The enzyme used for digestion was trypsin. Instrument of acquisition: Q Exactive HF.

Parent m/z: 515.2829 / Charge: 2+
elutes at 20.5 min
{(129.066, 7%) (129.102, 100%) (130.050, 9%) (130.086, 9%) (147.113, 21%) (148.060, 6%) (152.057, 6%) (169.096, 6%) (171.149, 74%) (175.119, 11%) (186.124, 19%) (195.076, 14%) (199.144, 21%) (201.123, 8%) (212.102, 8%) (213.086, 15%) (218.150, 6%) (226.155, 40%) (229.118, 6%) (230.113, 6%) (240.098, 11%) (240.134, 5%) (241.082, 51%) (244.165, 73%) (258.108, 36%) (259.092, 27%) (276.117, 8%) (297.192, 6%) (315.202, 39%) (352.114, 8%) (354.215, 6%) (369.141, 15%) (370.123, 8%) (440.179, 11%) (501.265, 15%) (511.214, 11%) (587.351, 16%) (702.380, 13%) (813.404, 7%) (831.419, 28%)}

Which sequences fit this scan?
VVEDSGKPAK, very high

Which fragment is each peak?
[(147.113, "y1"), (218.150, "y2"), (315.202, "y3"), (587.351, "y6"), (702.380, "y7"), (831.419, "y8"), (199.144, "b2"), (129.102, "y1-H2O"), (130.086, "y1-NH3"), (201.123, "y2-NH3"), (297.192, "y3-H2O"), (813.404, "y8-H2O"), (171.149, "a2"), (354.215, "int GKPA")]